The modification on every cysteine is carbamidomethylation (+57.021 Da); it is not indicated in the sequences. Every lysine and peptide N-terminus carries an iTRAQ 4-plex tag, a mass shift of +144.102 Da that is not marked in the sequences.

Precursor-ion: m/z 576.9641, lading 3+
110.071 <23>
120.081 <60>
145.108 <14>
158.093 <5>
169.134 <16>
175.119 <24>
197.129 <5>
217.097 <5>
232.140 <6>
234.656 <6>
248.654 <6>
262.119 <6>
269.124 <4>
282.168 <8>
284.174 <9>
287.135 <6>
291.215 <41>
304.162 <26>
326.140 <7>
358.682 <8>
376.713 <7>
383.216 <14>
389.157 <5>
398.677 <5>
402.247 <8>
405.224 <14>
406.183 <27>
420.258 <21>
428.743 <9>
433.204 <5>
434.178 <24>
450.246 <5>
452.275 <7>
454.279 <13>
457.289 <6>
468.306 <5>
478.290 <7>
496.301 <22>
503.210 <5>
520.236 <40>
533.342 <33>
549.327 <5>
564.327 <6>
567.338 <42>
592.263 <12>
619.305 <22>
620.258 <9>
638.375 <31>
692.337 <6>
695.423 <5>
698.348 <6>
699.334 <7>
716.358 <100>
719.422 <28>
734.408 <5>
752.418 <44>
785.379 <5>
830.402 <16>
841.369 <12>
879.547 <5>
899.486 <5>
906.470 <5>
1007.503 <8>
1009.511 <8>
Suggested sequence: HTLAANFNPVSEER, probability 0.99
Chemical formula: C72[13C]3H117N22[15N]O24 | Calculated mass: 1727.8713 Da | Mass error: -0.5 ppm | Matched intensity: 63% | Bond coverage: 13 of 13 | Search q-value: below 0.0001 | Source protein: Cation-dependent mannose-6-phosphate receptor (M6pr, P24668) | Taxon: Mus musculus | Stretches of unproven order: none
Fragment annotation: y6 at 716.358, imm F at 120.081, b6 at 752.418, b4 at 567.338, y4 at 520.236, b5 at 638.375, y2 at 304.162, y1 at 175.119, imm H at 110.071, y5 at 619.305, b3 at 496.301, y7 at 830.402, internal PV-CO at 169.134, tag ion at 145.108, b2 at 383.216, b4^2+ at 284.174, b1 at 282.168, y6^2+ at 358.682, b3-H2O at 478.290, b6^2+ at 376.713, y6-NH3 at 699.334, internal NF at 262.119, b3^2+ at 248.654, y6-H2O at 698.348, y2-NH3 at 287.135, b7 at 899.486, internal PV at 197.129, y1-NH3 at 158.093, a3 at 468.306, b4-H2O at 549.327, b6-H2O at 734.408, y4-NH3 at 503.210, b7^2+ at 450.246, y3 at 433.204

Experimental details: The sample under study is from Mus musculus. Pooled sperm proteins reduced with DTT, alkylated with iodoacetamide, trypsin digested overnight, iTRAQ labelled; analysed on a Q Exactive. Sample details: material: sperm; itraq mix: Cmtm4 knockout and wild type. The proteins underwent trypsin digestion. Which instrument? Q Exactive.